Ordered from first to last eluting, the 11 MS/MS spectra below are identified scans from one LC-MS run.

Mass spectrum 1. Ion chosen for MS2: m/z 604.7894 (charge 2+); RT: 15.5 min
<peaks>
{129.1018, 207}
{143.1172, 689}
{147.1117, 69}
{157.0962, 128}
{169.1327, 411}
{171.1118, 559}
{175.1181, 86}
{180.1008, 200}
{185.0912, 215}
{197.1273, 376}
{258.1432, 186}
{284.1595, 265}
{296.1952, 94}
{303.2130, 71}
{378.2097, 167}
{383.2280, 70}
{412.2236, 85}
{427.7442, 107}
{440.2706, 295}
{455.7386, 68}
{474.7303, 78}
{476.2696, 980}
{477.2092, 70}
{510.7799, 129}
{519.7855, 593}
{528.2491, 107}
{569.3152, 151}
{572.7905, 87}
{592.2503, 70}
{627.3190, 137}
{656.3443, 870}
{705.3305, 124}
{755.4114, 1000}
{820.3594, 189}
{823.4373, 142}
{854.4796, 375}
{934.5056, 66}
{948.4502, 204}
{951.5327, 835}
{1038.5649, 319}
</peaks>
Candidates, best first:
* IM[+15.9949]KDLDQC[+71.0371]R, fairly high
Peaks accounted for:
<peaks>
{129.1018, 207} ?
{143.1172, 689} ?
{147.1117, 69} ?
{157.0962, 128} ?
{169.1327, 411} ?
{171.1118, 559} ?
{175.1181, 86} y1
{180.1008, 200} ?
{185.0912, 215} ?
{197.1273, 376} b2-CH4SO
{258.1432, 186} ?
{284.1595, 265} ?
{296.1952, 94} ?
{303.2130, 71} ?
{378.2097, 167} ?
{383.2280, 70} ?
{412.2236, 85} ?
{427.7442, 107} ?
{440.2706, 295} ?
{455.7386, 68} ?
{474.7303, 78} y7^2
{476.2696, 980} ?
{477.2092, 70} ?
{510.7799, 129} ?
{519.7855, 593} ?
{528.2491, 107} ?
{569.3152, 151} ?
{572.7905, 87} precursor-CH4SO^2
{592.2503, 70} y4
{627.3190, 137} ?
{656.3443, 870} ?
{705.3305, 124} y5
{755.4114, 1000} ?
{820.3594, 189} y6
{823.4373, 142} ?
{854.4796, 375} ?
{934.5056, 66} ?
{948.4502, 204} y7
{951.5327, 835} ?
{1038.5649, 319} ?
</peaks>

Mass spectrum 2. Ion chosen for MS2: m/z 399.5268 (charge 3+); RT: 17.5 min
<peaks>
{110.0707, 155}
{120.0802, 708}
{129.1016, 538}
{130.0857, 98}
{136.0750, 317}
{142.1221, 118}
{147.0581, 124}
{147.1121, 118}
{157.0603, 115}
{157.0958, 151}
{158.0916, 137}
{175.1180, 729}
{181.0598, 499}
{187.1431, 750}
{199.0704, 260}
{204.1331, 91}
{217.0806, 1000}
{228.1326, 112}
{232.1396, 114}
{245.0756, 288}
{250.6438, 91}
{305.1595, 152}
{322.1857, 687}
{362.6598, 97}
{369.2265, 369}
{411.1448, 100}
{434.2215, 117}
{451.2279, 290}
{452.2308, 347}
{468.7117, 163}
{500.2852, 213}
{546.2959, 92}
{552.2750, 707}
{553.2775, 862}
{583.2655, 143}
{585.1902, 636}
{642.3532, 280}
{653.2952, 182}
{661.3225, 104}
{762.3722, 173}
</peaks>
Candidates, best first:
* LFC[+71.0371]TDKNER, fairly high
Peaks accounted for:
<peaks>
{110.0707, 155} ?
{120.0802, 708} Imm-F
{129.1016, 538} ?
{130.0857, 98} ?
{136.0750, 317} ?
{142.1221, 118} ?
{147.0581, 124} ?
{147.1121, 118} ?
{157.0603, 115} ?
{157.0958, 151} ?
{158.0916, 137} y1-NH3
{175.1180, 729} y1
{181.0598, 499} ?
{187.1431, 750} ?
{199.0704, 260} ?
{204.1331, 91} ?
{217.0806, 1000} ?
{228.1326, 112} ?
{232.1396, 114} ?
{245.0756, 288} ?
{250.6438, 91} ?
{305.1595, 152} ?
{322.1857, 687} ?
{362.6598, 97} ?
{369.2265, 369} ?
{411.1448, 100} ?
{434.2215, 117} ?
{451.2279, 290} ?
{452.2308, 347} ?
{468.7117, 163} y7^2
{500.2852, 213} ?
{546.2959, 92} y4
{552.2750, 707} ?
{553.2775, 862} ?
{583.2655, 143} ?
{585.1902, 636} ?
{642.3532, 280} ?
{653.2952, 182} ?
{661.3225, 104} y5
{762.3722, 173} y6
</peaks>

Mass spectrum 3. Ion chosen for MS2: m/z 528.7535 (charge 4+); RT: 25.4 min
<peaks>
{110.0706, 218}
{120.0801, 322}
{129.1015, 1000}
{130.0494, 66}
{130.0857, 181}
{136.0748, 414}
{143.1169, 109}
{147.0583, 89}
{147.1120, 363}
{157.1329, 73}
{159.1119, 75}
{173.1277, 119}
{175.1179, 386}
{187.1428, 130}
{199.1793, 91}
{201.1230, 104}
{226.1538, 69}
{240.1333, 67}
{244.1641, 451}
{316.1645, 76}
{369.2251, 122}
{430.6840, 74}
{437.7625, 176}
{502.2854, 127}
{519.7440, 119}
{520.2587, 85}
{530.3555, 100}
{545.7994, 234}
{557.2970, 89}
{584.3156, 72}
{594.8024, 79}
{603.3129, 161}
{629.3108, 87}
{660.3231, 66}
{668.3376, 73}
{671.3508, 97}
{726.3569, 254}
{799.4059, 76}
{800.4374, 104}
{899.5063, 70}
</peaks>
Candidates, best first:
* VFC[+71.0371]VEEEDSESSLQKRR, fairly high
Peaks accounted for:
<peaks>
{110.0706, 218} ?
{120.0801, 322} Imm-F
{129.1015, 1000} ?
{130.0494, 66} ?
{130.0857, 181} ?
{136.0748, 414} ?
{143.1169, 109} ?
{147.0583, 89} ?
{147.1120, 363} ?
{157.1329, 73} ?
{159.1119, 75} ?
{173.1277, 119} ?
{175.1179, 386} y1
{187.1428, 130} ?
{199.1793, 91} ?
{201.1230, 104} ?
{226.1538, 69} ?
{240.1333, 67} ?
{244.1641, 451} ?
{316.1645, 76} ?
{369.2251, 122} ?
{430.6840, 74} ?
{437.7625, 176} y7^2
{502.2854, 127} y8^2
{519.7440, 119} ?
{520.2587, 85} b4
{530.3555, 100} ?
{545.7994, 234} y9^2
{557.2970, 89} ?
{584.3156, 72} ?
{594.8024, 79} y10-NH3^2
{603.3129, 161} y10^2
{629.3108, 87} ?
{660.3231, 66} ?
{668.3376, 73} ?
{671.3508, 97} ?
{726.3569, 254} ?
{799.4059, 76} ?
{800.4374, 104} ?
{899.5063, 70} ?
</peaks>

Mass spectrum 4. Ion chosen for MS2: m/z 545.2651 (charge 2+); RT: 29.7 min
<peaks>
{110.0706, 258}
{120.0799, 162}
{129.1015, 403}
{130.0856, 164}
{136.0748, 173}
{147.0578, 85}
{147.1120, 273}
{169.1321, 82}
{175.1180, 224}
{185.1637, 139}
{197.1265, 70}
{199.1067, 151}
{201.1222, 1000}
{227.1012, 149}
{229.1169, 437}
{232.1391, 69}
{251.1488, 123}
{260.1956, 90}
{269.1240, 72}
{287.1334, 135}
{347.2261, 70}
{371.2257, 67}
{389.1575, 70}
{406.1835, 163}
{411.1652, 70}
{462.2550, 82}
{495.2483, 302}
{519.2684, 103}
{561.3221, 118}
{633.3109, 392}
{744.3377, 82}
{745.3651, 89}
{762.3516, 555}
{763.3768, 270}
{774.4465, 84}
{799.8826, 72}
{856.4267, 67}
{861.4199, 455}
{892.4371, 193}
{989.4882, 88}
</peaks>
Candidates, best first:
* DIVENIC[+71.0371]GR, fairly high
Peaks accounted for:
<peaks>
{110.0706, 258} ?
{120.0799, 162} ?
{129.1015, 403} ?
{130.0856, 164} ?
{136.0748, 173} ?
{147.0578, 85} ?
{147.1120, 273} ?
{169.1321, 82} ?
{175.1180, 224} y1
{185.1637, 139} ?
{197.1265, 70} ?
{199.1067, 151} ?
{201.1222, 1000} a2
{227.1012, 149} ?
{229.1169, 437} b2
{232.1391, 69} y2
{251.1488, 123} ?
{260.1956, 90} ?
{269.1240, 72} ?
{287.1334, 135} ?
{347.2261, 70} ?
{371.2257, 67} ?
{389.1575, 70} y3-NH3
{406.1835, 163} y3
{411.1652, 70} ?
{462.2550, 82} ?
{495.2483, 302} ?
{519.2684, 103} y4
{561.3221, 118} ?
{633.3109, 392} y5
{744.3377, 82} y6-H2O
{745.3651, 89} ?
{762.3516, 555} y6
{763.3768, 270} ?
{774.4465, 84} ?
{799.8826, 72} ?
{856.4267, 67} ?
{861.4199, 455} y7
{892.4371, 193} ?
{989.4882, 88} ?
</peaks>

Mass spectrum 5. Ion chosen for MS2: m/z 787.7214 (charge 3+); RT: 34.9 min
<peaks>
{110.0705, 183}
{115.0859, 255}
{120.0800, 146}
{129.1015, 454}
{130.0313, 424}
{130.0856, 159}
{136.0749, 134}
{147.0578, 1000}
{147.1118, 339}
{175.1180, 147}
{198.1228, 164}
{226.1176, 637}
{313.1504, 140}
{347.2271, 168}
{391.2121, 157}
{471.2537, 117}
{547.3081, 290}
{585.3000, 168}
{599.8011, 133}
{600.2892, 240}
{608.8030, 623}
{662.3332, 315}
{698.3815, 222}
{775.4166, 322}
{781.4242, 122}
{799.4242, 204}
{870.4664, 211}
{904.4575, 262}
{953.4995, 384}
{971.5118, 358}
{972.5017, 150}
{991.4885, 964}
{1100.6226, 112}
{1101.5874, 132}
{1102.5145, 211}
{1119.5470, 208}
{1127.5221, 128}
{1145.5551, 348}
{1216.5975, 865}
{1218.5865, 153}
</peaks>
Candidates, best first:
* DKGGINLTATC[+71.0371]PQSELDAETVK, fairly high
Peaks accounted for:
<peaks>
{110.0705, 183} ?
{115.0859, 255} ?
{120.0800, 146} ?
{129.1015, 454} y1-H2O
{130.0313, 424} ?
{130.0856, 159} y1-NH3
{136.0749, 134} ?
{147.0578, 1000} ?
{147.1118, 339} y1
{175.1180, 147} ?
{198.1228, 164} ?
{226.1176, 637} b2-H2O
{313.1504, 140} PQS internal
{347.2271, 168} y3
{391.2121, 157} b8-H2O^2
{471.2537, 117} b5
{547.3081, 290} y5
{585.3000, 168} b6
{599.8011, 133} y11-H2O^2
{600.2892, 240} y11-NH3^2
{608.8030, 623} y11^2
{662.3332, 315} y6
{698.3815, 222} b7
{775.4166, 322} y7
{781.4242, 122} ?
{799.4242, 204} b8
{870.4664, 211} b9
{904.4575, 262} y8
{953.4995, 384} b10-H2O
{971.5118, 358} b10
{972.5017, 150} ?
{991.4885, 964} y9
{1100.6226, 112} ?
{1101.5874, 132} ?
{1102.5145, 211} y10-NH3
{1119.5470, 208} y10
{1127.5221, 128} ?
{1145.5551, 348} b11
{1216.5975, 865} y11
{1218.5865, 153} ?
</peaks>

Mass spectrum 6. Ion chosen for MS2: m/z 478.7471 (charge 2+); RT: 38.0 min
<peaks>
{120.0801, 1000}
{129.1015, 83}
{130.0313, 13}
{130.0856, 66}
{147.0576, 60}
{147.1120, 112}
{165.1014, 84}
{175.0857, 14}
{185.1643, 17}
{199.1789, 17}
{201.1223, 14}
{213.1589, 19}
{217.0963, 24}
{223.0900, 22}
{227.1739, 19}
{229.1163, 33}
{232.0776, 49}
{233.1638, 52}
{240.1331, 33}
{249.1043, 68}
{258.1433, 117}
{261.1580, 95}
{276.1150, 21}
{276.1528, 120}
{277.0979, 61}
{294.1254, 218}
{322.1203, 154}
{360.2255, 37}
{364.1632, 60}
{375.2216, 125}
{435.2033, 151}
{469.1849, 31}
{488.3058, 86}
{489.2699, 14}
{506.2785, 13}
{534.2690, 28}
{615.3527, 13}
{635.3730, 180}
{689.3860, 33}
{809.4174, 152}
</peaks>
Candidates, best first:
* FC[+71.0371]FLVEK, fairly high
Peaks accounted for:
<peaks>
{120.0801, 1000} Imm-F
{129.1015, 83} y1-H2O
{130.0313, 13} ?
{130.0856, 66} y1-NH3
{147.0576, 60} ?
{147.1120, 112} y1
{165.1014, 84} ?
{175.0857, 14} ?
{185.1643, 17} LV-CO internal
{199.1789, 17} ?
{201.1223, 14} VE-CO internal
{213.1589, 19} LV internal
{217.0963, 24} ?
{223.0900, 22} ?
{227.1739, 19} ?
{229.1163, 33} VE internal
{232.0776, 49} ?
{233.1638, 52} FL-CO internal
{240.1331, 33} ?
{249.1043, 68} ?
{258.1433, 117} y2-H2O
{261.1580, 95} FL internal
{276.1150, 21} ?
{276.1528, 120} y2
{277.0979, 61} ?
{294.1254, 218} a2
{322.1203, 154} b2
{360.2255, 37} FLV internal
{364.1632, 60} ?
{375.2216, 125} y3
{435.2033, 151} C[+71.0371]FL internal
{469.1849, 31} b3
{488.3058, 86} y4
{489.2699, 14} FLVE internal
{506.2785, 13} ?
{534.2690, 28} C[+71.0371]FLV internal
{615.3527, 13} ?
{635.3730, 180} y5
{689.3860, 33} ?
{809.4174, 152} y6
</peaks>

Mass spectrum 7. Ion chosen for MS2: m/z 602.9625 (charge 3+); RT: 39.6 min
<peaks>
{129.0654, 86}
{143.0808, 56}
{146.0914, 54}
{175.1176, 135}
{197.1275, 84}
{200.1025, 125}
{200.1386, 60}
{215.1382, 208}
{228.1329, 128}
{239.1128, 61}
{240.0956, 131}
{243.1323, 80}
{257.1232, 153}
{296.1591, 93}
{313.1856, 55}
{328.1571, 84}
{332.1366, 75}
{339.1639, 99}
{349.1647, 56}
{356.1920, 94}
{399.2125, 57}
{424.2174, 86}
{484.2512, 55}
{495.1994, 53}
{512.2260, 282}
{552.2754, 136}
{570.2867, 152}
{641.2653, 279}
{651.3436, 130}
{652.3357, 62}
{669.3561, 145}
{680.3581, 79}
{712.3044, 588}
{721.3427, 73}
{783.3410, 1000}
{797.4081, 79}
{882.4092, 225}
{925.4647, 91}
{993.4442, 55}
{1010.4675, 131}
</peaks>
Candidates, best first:
* ELAQQVQQVAAEYC[+71.0371]R, fairly high
Peaks accounted for:
<peaks>
{129.0654, 86} ?
{143.0808, 56} AA internal
{146.0914, 54} ?
{175.1176, 135} y1
{197.1275, 84} ?
{200.1025, 125} AQ internal
{200.1386, 60} QV-CO internal
{215.1382, 208} a2
{228.1329, 128} QV internal
{239.1128, 61} ?
{240.0956, 131} ?
{243.1323, 80} b2
{257.1232, 153} QQ internal
{296.1591, 93} b3-H2O
{313.1856, 55} LAQ internal
{328.1571, 84} AQQ internal
{332.1366, 75} y2-NH3
{339.1639, 99} ?
{349.1647, 56} y2
{356.1920, 94} QQV internal
{399.2125, 57} ?
{424.2174, 86} b4-H2O
{484.2512, 55} QQVQ internal
{495.1994, 53} y3-NH3
{512.2260, 282} y3
{552.2754, 136} b5-H2O
{570.2867, 152} b5
{641.2653, 279} y4
{651.3436, 130} b6-H2O
{652.3357, 62} b6-NH3
{669.3561, 145} b6
{680.3581, 79} ?
{712.3044, 588} y5
{721.3427, 73} ?
{783.3410, 1000} y6
{797.4081, 79} b7
{882.4092, 225} y7
{925.4647, 91} b8
{993.4442, 55} y8-NH3
{1010.4675, 131} y8
</peaks>

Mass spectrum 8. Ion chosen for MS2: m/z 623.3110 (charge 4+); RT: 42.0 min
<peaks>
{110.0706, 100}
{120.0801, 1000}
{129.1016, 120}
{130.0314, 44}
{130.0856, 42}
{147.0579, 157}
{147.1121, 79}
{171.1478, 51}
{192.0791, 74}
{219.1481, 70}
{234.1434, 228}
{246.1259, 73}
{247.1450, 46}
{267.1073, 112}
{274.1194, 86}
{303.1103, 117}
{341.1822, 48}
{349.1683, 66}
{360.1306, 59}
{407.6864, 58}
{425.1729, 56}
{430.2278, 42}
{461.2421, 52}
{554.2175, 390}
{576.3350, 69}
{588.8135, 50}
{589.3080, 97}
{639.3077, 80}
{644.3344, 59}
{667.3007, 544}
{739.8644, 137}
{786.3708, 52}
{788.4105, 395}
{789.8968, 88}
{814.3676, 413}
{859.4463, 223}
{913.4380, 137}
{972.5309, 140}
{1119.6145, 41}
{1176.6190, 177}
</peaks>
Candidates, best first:
* HESAEIFVVC[+71.0371]QGFLAPDKVDSK, fairly high
Peaks accounted for:
<peaks>
{110.0706, 100} Imm-H
{120.0801, 1000} Imm-F
{129.1016, 120} y1-H2O
{130.0314, 44} ?
{130.0856, 42} y1-NH3
{147.0579, 157} ?
{147.1121, 79} y1
{171.1478, 51} ?
{192.0791, 74} ?
{219.1481, 70} FV-CO internal
{234.1434, 228} y2
{246.1259, 73} VC[+71.0371]-CO internal
{247.1450, 46} FV internal
{267.1073, 112} b2
{274.1194, 86} VC[+71.0371] internal
{303.1103, 117} C[+71.0371]Q internal
{341.1822, 48} PDK internal
{349.1683, 66} y3
{360.1306, 59} C[+71.0371]QG internal
{407.6864, 58} b7^2
{425.1729, 56} b4
{430.2278, 42} y8^2
{461.2421, 52} ?
{554.2175, 390} b5
{576.3350, 69} y5
{588.8135, 50} y11^2
{589.3080, 97} ?
{639.3077, 80} a6
{644.3344, 59} y12-NH3^2
{667.3007, 544} b6
{739.8644, 137} y13^2
{786.3708, 52} a7
{788.4105, 395} y7
{789.8968, 88} ?
{814.3676, 413} b7
{859.4463, 223} y8
{913.4380, 137} b8
{972.5309, 140} y9
{1119.6145, 41} ?
{1176.6190, 177} y11
</peaks>

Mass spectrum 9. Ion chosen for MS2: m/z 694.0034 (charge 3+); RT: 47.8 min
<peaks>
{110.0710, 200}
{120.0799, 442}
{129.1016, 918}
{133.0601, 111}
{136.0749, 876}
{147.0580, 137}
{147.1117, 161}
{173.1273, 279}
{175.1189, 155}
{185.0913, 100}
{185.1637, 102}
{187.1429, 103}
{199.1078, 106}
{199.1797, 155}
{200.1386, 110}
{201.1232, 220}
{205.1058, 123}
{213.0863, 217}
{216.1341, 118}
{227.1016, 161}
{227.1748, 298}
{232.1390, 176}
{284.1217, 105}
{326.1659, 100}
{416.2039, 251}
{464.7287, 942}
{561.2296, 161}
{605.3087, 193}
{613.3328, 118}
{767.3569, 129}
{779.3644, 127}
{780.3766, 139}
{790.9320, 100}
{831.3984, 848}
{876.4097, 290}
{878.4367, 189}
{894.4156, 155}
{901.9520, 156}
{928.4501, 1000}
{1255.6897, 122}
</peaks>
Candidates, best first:
* TTLC[+71.0371]GTLDYLPPEMIEGR, fairly high
Peaks accounted for:
<peaks>
{110.0710, 200} ?
{120.0799, 442} ?
{129.1016, 918} ?
{133.0601, 111} ?
{136.0749, 876} Imm-Y
{147.0580, 137} ?
{147.1117, 161} ?
{173.1273, 279} ?
{175.1189, 155} y1
{185.0913, 100} b2-H2O
{185.1637, 102} ?
{187.1429, 103} ?
{199.1078, 106} PE-CO internal
{199.1797, 155} ?
{200.1386, 110} ?
{201.1232, 220} ?
{205.1058, 123} ?
{213.0863, 217} ?
{216.1341, 118} ?
{227.1016, 161} PE internal
{227.1748, 298} ?
{232.1390, 176} y2
{284.1217, 105} ?
{326.1659, 100} ?
{416.2039, 251} y7^2
{464.7287, 942} y8^2
{561.2296, 161} ?
{605.3087, 193} y5
{613.3328, 118} ?
{767.3569, 129} ?
{779.3644, 127} ?
{780.3766, 139} ?
{790.9320, 100} ?
{831.3984, 848} y7
{876.4097, 290} b8
{878.4367, 189} ?
{894.4156, 155} ?
{901.9520, 156} ?
{928.4501, 1000} y8
{1255.6897, 122} ?
</peaks>

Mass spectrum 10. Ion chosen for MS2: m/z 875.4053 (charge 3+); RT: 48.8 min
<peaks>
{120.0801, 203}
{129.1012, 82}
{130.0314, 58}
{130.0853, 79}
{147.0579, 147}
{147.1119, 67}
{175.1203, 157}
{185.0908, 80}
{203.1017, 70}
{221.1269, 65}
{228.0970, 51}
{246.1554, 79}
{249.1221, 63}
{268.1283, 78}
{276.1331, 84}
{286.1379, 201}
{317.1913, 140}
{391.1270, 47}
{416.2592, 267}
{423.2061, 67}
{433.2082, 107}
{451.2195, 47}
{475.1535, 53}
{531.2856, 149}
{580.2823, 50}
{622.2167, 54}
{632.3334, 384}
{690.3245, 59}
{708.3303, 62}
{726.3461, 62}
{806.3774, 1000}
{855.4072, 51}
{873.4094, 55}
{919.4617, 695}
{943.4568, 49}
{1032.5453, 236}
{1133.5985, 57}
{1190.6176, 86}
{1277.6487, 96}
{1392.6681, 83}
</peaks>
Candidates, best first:
* TTTFFQFC[+71.0371]NADSGTLLC[+71.0371]TDVAAR, fairly high
Peaks accounted for:
<peaks>
{120.0801, 203} Imm-F
{129.1012, 82} ?
{130.0314, 58} ?
{130.0853, 79} ?
{147.0579, 147} ?
{147.1119, 67} ?
{175.1203, 157} y1
{185.0908, 80} b2-H2O
{203.1017, 70} b2
{221.1269, 65} TF-CO internal
{228.0970, 51} ?
{246.1554, 79} y2
{249.1221, 63} TF internal
{268.1283, 78} ?
{276.1331, 84} FQ internal
{286.1379, 201} b3-H2O
{317.1913, 140} y3
{391.1270, 47} C[+71.0371]TD internal
{416.2592, 267} y4
{423.2061, 67} ?
{433.2082, 107} b4-H2O
{451.2195, 47} b4
{475.1535, 53} ?
{531.2856, 149} y5
{580.2823, 50} ?
{622.2167, 54} ?
{632.3334, 384} y6
{690.3245, 59} ?
{708.3303, 62} b6-H2O
{726.3461, 62} b6
{806.3774, 1000} y7
{855.4072, 51} b7-H2O
{873.4094, 55} b7
{919.4617, 695} y8
{943.4568, 49} ?
{1032.5453, 236} y9
{1133.5985, 57} y10
{1190.6176, 86} y11
{1277.6487, 96} y12
{1392.6681, 83} y13
</peaks>

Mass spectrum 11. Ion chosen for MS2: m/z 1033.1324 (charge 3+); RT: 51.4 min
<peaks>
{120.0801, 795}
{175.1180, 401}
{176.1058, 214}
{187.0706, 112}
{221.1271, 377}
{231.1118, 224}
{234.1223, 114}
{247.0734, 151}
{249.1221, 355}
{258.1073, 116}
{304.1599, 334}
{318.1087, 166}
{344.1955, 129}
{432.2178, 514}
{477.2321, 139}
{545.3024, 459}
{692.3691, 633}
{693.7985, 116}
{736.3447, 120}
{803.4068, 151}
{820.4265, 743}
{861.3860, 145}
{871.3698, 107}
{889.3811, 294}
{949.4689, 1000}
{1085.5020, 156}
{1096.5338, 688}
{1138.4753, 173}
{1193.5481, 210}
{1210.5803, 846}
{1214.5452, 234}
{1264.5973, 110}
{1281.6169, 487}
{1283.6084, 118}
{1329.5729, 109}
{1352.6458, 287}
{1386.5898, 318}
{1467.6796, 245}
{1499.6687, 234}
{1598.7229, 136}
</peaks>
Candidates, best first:
* FTLDC[+71.0371]THPVEDGIMDAANFEQFLQER, fairly high
Peaks accounted for:
<peaks>
{120.0801, 795} Imm-F
{175.1180, 401} y1
{176.1058, 214} ?
{187.0706, 112} DA internal
{221.1271, 377} a2
{231.1118, 224} b2-H2O
{234.1223, 114} ?
{247.0734, 151} MD internal
{249.1221, 355} b2
{258.1073, 116} EQ internal
{304.1599, 334} y2
{318.1087, 166} MDA internal
{344.1955, 129} b3-H2O
{432.2178, 514} y3
{477.2321, 139} b4
{545.3024, 459} y4
{692.3691, 633} y5
{693.7985, 116} b12^2
{736.3447, 120} ?
{803.4068, 151} y6-NH3
{820.4265, 743} y6
{861.3860, 145} a7
{871.3698, 107} b7-H2O
{889.3811, 294} b7
{949.4689, 1000} y7
{1085.5020, 156} b9
{1096.5338, 688} y8
{1138.4753, 173} ?
{1193.5481, 210} y9-NH3
{1210.5803, 846} y9
{1214.5452, 234} b10
{1264.5973, 110} y10-NH3
{1281.6169, 487} y10
{1283.6084, 118} ?
{1329.5729, 109} b11
{1352.6458, 287} y11
{1386.5898, 318} b12
{1467.6796, 245} y12
{1499.6687, 234} b13
{1598.7229, 136} y13
</peaks>

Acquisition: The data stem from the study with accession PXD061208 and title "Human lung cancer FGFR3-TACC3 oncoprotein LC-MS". Material from Homo sapiens was analysed. The study looks for interaction partners that may mediate oncogenesis driven by the FGFR3-TACC3 fusion in lung cancer. FLAG immunoprecipitates from A549 cells expressing FGFR3 or one of two FGFR3-TACC3 fusion variants (FTS, FTL) were analysed by label-free quantitative proteomics. Sample conditions: strain: A549; material: cell lysate immunoprecipitate; extract: anti-FLAG immunoprecipitation. The sample was digested using trypsin. Spectra from Orbitrap Exploris 480, fragmentation method HCD.